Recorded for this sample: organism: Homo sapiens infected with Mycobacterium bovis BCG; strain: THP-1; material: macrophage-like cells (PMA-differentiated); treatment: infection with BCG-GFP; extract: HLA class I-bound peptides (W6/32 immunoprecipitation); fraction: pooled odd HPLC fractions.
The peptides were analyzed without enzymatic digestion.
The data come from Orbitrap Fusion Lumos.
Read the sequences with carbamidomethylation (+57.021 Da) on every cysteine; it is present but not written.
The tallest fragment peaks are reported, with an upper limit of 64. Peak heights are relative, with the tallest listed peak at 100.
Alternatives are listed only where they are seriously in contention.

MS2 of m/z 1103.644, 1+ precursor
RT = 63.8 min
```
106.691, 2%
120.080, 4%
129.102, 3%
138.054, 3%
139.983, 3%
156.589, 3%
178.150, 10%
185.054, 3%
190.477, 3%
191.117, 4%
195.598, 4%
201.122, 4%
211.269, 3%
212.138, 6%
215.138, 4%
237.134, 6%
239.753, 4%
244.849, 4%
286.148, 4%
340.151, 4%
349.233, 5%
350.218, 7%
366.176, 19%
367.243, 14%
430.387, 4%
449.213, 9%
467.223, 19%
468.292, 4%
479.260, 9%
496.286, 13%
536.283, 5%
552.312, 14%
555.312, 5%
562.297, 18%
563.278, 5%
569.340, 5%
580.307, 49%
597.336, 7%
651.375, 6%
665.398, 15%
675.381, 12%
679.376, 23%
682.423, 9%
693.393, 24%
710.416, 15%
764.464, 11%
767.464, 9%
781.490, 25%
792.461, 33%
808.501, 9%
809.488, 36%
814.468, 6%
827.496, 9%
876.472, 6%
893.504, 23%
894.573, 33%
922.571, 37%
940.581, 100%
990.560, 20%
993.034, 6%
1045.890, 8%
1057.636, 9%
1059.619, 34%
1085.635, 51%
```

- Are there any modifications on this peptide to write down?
  No, none.

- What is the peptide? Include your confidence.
  IPRETLVLY (99%)

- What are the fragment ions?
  [(367.243, "b3"), (468.292, "a4"), (479.260, "b4-NH3"), (496.286, "b4"), (569.340, "a5"), (580.307, "b5-NH3"), (597.336, "b5"), (682.423, "a6"), (693.393, "b6-NH3"), (710.416, "b6"), (781.490, "a7"), (792.461, "b7-NH3"), (809.488, "b7"), (876.472, "y7-NH3"), (893.504, "y7"), (894.573, "a8"), (922.571, "b8"), (990.560, "y8"), (1085.635, "p-H2O")]

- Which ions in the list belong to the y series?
  y7 and y8.

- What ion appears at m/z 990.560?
  m/z 990.560 is y8: the last 8 residues (PRETLVLY), charge 1+.